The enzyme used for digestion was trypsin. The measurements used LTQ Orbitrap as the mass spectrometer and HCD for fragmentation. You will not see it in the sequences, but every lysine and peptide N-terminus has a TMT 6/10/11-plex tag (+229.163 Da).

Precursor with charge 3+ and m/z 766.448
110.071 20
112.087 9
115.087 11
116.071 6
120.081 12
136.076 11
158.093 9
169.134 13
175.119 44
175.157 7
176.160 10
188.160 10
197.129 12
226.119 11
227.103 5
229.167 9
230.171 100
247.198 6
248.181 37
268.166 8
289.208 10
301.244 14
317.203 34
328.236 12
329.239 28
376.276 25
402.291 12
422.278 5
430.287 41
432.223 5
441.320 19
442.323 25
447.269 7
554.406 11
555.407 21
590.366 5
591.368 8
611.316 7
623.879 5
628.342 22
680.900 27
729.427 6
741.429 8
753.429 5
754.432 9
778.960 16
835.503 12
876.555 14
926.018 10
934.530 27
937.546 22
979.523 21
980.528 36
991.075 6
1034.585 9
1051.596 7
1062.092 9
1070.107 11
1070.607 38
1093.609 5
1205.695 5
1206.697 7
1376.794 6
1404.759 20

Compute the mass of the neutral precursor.
Applying (m/z − 1.00728) × 3 yields 2296.322 Da.

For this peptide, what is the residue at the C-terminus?
R (arginine).

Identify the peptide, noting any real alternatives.
#1 SLPPLRPQQNPVLPVAGER (confident, 99%)

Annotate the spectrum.
- imm(R-NH3), 112.09
- y1-NH3, 158.09
- y1, 175.12
- tag ion, 230.17
- int(PVA), 268.17
- a1, 289.21
- b1, 317.20
- a2, 402.29
- b2, 430.29
- y4, 432.22
- y6-NH3, 611.32
- b9++, 623.88
- y6, 628.34
- b10++, 680.90
- b11++, 729.43
- y7, 741.43
- b12++, 778.96
- b13++, 835.50
- b6-NH3, 876.56
- y17-NH3++, 926.02
- y17++, 934.53
- y9, 937.55
- y18++, 991.08
- y10, 1051.60
- y13, 1404.76